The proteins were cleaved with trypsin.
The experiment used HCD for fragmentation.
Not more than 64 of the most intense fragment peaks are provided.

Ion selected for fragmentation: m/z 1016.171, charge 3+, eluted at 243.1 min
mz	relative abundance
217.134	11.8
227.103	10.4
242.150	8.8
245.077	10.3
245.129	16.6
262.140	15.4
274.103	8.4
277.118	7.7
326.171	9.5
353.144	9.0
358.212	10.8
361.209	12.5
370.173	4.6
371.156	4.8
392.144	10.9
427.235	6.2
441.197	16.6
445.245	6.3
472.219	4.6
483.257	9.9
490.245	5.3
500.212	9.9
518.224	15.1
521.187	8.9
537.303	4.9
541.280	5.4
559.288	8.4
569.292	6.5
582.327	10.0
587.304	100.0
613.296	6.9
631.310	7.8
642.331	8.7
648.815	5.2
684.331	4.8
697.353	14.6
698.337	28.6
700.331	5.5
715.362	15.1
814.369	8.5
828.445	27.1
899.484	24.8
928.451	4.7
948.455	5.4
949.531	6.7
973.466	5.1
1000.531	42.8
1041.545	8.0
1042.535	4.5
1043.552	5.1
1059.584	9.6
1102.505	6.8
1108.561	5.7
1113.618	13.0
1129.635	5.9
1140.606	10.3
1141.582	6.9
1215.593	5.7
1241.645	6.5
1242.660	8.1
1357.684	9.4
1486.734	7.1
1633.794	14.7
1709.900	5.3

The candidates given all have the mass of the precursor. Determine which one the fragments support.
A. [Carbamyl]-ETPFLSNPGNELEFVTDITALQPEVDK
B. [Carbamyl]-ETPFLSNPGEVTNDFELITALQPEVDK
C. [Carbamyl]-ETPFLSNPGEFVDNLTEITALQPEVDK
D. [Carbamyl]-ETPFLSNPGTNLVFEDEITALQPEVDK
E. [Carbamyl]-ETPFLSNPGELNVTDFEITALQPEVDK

D, sequence [Carbamyl]-ETPFLSNPGTNLVFEDEITALQPEVDK. Series b and y, matched ions: 13 for A, 13 for B, 14 for C, 16 for D and 14 for E.

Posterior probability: 99%
Peak assignments: 262.14 is y2 +DK; 361.21 is y3 +V; 587.30 is y5 +PE; 715.36 is y6 +Q; 828.45 is y7 +L; 899.48 is y8 +A; 1000.53 is y9 +T; 1113.62 is y10 +I; 1242.66 is y11 +E; 1357.68 is y12 +D; 1486.73 is y13 +E; 1633.79 is y14 +F; 274.10 is b2 +[Carbamyl]-ET; 371.16 is b3 +P; 518.22 is b4 +F; 631.31 is b5 +L; 569.29 is y5-18; 697.35 is y6-18; 698.34 is y6-17; 353.14 is b3-18; 500.21 is b4-18; 613.30 is b5-18; 700.33 is b6-18; 814.37 is b7-18; 217.13 is int. PF-28; 227.10 is int. PE; 242.15 is int. LQ; 245.08 is int. ED; 245.13 is int. PF; 277.12 is int. FE; 326.17 is int. PEV; 358.21 is int. PFL; 370.17 is int. NPGT; 392.14 is int. FED; 441.20 is int. PEVD; 445.25 is int. PFLS; 483.26 is int. PGTNL; 521.19 is int. FEDE; 559.29 is int. PFLSN; 582.33 is int. PGTNLV